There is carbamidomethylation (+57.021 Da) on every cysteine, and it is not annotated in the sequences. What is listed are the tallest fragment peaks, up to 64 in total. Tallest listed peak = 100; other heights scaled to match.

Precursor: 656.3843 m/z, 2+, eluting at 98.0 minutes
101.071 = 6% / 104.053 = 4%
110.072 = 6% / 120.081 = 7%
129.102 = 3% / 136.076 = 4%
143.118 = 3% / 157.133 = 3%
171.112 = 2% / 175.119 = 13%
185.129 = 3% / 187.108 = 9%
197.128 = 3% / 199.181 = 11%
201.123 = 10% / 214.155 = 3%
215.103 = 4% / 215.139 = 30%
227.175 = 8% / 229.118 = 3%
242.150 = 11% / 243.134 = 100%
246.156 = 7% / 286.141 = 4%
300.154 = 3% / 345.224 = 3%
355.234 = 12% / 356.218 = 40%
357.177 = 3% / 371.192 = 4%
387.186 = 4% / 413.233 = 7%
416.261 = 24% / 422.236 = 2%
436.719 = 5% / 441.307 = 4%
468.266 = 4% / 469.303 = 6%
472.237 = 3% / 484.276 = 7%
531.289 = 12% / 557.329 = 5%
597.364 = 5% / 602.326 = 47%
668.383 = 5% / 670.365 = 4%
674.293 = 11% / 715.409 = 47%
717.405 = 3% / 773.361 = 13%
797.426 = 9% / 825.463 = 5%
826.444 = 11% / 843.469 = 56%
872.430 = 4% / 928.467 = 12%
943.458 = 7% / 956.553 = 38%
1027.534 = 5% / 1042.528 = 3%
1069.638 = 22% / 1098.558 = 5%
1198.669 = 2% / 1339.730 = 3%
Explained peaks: 101.07 = imm Q; 143.12 = internal-AV-CO; 157.13 = internal-IA-CO; 171.11 = internal-AV; 175.12 = y1; 185.13 = internal-IA; 199.18 = internal-IL-CO; 214.16 = internal-LQ-CO; 215.14 = a2; 227.18 = internal-IL; 242.15 = internal-LQ; 243.13 = b2; 246.16 = y2; 286.14 = internal-DAV; 300.15 = internal-IAD; 345.22 = y3; 355.23 = internal-ILQ; 356.22 = b3; 357.18 = internal-ADAV; 371.19 = internal-IADA; 413.23 = y8-H2O^2; 416.26 = y4; 422.24 = y8^2; 441.31 = a4; 469.30 = b4; 484.28 = internal-EILQ; 531.29 = y5; 597.36 = b5; 602.33 = y6; 715.41 = y7; 825.46 = y8-H2O; 826.44 = y8-NH3; 843.47 = y8; 956.55 = y9; 1069.64 = y10; 1198.67 = y11
Matches:
1. LEILQIADAVAR 99%
Modifications: none; Chemical formula: C58H102N16O18; Calculated monoisotopic mass: 1310.7558 Da; Mass error: -1.3 ppm; Backbone bonds with an ion: 11 of 11; Measured neutral mass: 1310.754 Da; Stretches of unproven order: none

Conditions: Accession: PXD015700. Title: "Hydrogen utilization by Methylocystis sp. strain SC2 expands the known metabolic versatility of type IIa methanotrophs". The analysed material came from Methylocystis hydrogenophila. Recorded for this sample: strain: SC2; material: cells. Digestion of the proteins employed trypsin. The instrument used was Q Exactive.